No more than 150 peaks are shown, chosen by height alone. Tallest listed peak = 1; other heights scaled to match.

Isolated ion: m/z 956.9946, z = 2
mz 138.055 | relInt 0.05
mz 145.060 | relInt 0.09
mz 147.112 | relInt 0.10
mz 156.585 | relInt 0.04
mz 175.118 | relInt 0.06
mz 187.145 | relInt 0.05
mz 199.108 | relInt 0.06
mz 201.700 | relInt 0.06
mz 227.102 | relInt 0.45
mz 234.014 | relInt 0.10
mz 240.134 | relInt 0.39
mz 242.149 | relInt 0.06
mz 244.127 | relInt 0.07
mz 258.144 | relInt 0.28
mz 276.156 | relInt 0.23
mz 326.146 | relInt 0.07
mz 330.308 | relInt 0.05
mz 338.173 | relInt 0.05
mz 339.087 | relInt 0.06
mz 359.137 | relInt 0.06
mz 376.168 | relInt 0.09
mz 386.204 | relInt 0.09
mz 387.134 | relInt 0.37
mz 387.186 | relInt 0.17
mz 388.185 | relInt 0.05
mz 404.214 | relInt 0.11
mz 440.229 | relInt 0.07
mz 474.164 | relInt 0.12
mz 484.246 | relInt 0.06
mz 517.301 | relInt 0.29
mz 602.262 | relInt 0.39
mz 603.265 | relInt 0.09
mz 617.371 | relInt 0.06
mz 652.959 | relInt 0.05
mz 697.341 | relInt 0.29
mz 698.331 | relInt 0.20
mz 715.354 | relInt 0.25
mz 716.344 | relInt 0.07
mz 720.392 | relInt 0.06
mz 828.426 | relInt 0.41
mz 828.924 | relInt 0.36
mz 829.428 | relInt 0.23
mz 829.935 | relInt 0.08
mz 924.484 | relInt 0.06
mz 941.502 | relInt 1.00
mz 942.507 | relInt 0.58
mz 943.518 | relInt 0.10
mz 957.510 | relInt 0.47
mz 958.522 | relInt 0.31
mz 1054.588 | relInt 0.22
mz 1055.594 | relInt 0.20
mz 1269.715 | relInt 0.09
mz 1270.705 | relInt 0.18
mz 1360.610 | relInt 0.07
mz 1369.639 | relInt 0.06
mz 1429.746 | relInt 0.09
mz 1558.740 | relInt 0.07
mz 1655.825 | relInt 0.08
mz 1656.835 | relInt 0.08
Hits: {"[Carbamyl]-TLPEC[Carbamidomethyl]SKLPNNVLQEK": "almost certain, 99%"}
PTMs: carbamylation on the N-terminus and carbamidomethylation on C5
Backbone bonds with an ion: 10 of 15
Protein: Afamin (AFM, P43652)
Taxon: Homo sapiens
Stretches of unproven order: P3-E4, S6-K7, P9-V12
Peak identities: b1+ 145.06, y1+ 147.11, internal PE-CO 199.11, internal PE 227.10, b2-H2O+ 240.13, internal LQ 242.15, b2+ 258.14, y2+ 276.16, internal PNN 326.15, internal C[Carbamidomethyl]SK 376.17, y3-H2O+ 386.20, internal PEC[Carbamidomethyl] 387.13, y3-NH3+ 387.19, y3+ 404.21, internal PEC[Carbamidomethyl]S 474.16, b4+ 484.25, y4+ 517.30, internal PEC[Carbamidomethyl]SK 602.26, internal PEC[Carbamidomethyl]SK iso1 603.27, y14++ 828.43, y14++ iso1 828.92, y14++ iso2 829.43, y14++ iso3 829.94, y8-NH3+ 924.48, y8+ 941.50, y8+ iso1 942.51, y8+ iso2 943.52, y9+ 1054.59, y9+ iso1 1055.59, y11+ 1269.72, y12+ 1429.75, y14+ 1655.83, y14+ iso1 1656.84

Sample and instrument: The sample comes from Homo sapiens. Conditions of this sample: material: lung tissue; clinical group: adjacent non-tumor lung; method: label-free LC-MS/MS, Q Exactive, basic reversed-phase fractionation; fraction: bRPLC fraction 03. Proteolysis was carried out with trypsin. Fragmented by HCD.